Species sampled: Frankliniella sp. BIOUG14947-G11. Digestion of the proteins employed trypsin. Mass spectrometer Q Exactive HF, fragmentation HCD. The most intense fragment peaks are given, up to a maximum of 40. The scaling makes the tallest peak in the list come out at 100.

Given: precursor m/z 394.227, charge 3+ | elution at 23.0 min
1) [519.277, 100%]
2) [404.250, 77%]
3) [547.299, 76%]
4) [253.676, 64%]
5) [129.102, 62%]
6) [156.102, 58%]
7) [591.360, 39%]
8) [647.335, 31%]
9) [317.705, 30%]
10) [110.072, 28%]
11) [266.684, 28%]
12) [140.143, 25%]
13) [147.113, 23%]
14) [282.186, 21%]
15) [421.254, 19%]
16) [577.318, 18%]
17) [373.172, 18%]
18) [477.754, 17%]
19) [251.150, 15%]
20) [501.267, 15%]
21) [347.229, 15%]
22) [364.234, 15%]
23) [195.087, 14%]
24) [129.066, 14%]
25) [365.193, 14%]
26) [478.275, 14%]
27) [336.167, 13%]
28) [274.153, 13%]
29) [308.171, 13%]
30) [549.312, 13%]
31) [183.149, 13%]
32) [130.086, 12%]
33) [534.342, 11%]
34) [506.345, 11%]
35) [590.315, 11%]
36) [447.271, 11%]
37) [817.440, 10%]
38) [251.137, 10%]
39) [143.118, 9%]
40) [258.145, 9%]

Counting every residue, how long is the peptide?
11 residues.

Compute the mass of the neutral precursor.
The expression (m/z − 1.00728) × 3 evaluates to 1179.659 Da.

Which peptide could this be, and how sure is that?
LIHGIGADGK[+72.0211]K
Est. probability: 90%
Lower-ranked matches: nothing close

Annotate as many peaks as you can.
147.113  y1
347.229  y2
404.250  y3
519.277  y4
590.315  y5
647.335  y6
817.440  y8
477.754  y9^2
364.234  b3
421.254  b4
534.342  b5
591.360  b6
129.102  y1-18
130.086  y1-17
501.267  y4-18
251.137  y4-18^2
506.345  a5
129.066  internal GA
195.087  internal HG
251.150  internal IH
258.145  internal GK[+72.0211]
308.171  internal IHG
365.193  internal HGIG
373.172  internal DGK[+72.0211]
110.072  immonium H

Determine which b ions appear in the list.
b3, b4, b5 and b6.

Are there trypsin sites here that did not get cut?
No missed cleavages.